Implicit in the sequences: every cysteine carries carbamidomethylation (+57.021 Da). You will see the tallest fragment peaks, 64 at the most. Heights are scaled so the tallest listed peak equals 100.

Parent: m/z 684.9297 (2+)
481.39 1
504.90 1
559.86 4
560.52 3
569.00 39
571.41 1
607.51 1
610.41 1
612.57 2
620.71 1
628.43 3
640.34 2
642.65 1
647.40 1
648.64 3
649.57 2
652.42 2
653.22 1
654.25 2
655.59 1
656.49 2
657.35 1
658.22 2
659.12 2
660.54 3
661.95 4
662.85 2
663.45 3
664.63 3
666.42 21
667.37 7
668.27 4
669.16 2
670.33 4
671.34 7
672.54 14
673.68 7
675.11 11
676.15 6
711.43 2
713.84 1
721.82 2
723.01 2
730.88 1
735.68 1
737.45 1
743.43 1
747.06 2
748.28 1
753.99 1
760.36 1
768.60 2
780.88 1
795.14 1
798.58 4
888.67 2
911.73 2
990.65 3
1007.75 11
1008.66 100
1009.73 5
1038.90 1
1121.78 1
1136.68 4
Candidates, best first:
- ILK[Label:13C(6)]PISTENLTK[Label:13C(6)] (99%)
Precursor error: +1.6 ppm
Source protein: 1-acyl-sn-glycerol-3-phosphate acyltransferase (SLC1, P33333)
Organism: Saccharomyces cerevisiae
Stretches of unproven order: L2-K3, P4-I5, S6-K12
Explained peaks:
- 628.43: y11++
- 640.34: b6-H2O
- 798.58: y7
- 990.65: y9-H2O
- 1008.66: y9
- 1009.73: y9 iso1

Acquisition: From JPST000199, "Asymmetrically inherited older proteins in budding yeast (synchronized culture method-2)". The sample was obtained from Saccharomyces cerevisiae. The sample: run type: fraction series; material: mother cells; time: one synchronized cell cycle from virgin G1 cells; fraction: 23. Proteins were subjected to digestion with trypsin. The instrument used was LTQ Orbitrap. Fragment m/z values are accurate only to about 0.5.